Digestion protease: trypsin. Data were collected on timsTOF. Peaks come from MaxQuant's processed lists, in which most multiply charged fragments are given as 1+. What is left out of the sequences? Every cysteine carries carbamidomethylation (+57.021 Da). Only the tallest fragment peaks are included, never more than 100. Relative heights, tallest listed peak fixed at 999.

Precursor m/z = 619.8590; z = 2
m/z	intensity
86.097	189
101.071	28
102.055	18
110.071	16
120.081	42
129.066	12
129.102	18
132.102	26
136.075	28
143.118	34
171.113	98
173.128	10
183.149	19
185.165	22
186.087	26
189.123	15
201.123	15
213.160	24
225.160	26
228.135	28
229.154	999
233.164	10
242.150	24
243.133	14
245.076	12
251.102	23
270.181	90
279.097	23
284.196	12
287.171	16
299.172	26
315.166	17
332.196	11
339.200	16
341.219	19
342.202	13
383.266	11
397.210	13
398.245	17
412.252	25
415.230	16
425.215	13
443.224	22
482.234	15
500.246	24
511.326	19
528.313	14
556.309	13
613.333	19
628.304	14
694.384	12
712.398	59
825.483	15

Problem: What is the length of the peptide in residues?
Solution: The peptide has 14 residues.

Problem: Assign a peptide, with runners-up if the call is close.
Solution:
1) VAVLGASGGIGQPL (very high)

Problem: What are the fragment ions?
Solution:
86.097  imm(L/I)
101.071  imm(Q)
129.066  internal GA
132.102  y1
143.118  a2
171.113  b2
185.165  internal VL-CO
186.087  internal GQ
213.160  internal VL
228.135  internal GGI
229.154  y2
242.150  internal LGA
270.181  b3
284.196  internal AVL
299.172  internal IGQ
315.166  internal SGGI
339.200  y3-H2O
341.219  internal AVLG
383.266  b4
397.210  y4-NH3
511.326  b6
694.384  b9-H2O
712.398  b9
825.483  b10

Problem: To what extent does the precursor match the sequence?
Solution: The mass error is +0.3 ppm, as the calculated m/z is 619.8588.